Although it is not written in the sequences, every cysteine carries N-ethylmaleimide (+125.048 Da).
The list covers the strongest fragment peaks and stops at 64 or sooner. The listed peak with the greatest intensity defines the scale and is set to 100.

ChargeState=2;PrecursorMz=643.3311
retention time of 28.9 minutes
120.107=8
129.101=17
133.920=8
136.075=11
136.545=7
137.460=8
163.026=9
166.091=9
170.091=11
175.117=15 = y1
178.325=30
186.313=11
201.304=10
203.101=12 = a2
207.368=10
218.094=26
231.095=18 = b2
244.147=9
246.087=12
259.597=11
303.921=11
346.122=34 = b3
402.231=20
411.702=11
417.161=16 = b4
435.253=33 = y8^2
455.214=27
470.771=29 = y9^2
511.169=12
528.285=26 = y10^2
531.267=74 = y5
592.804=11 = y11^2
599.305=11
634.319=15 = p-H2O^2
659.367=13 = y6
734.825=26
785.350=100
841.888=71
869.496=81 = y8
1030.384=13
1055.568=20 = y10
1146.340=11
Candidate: TEDAPLKPGMAR
Match confidence: high, 99%
Modifications: none
Elemental formula: C54H92N16O18S
Share of listed intensity explained: 43%
Bond coverage: 7 of 11
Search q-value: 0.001
Stretches of unproven order: P5-L6, P8-A11

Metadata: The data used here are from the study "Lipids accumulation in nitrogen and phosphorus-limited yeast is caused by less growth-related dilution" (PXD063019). Species listed for the study: Yarrowia lipolytica and Rhodotorula toruloides. Experimental condition: strain: IFO0880; material: cells; method: label-free data-dependent acquisition, Orbitrap Fusion Lumos. Protein cleavage by trypsin. Fragmented by HCD.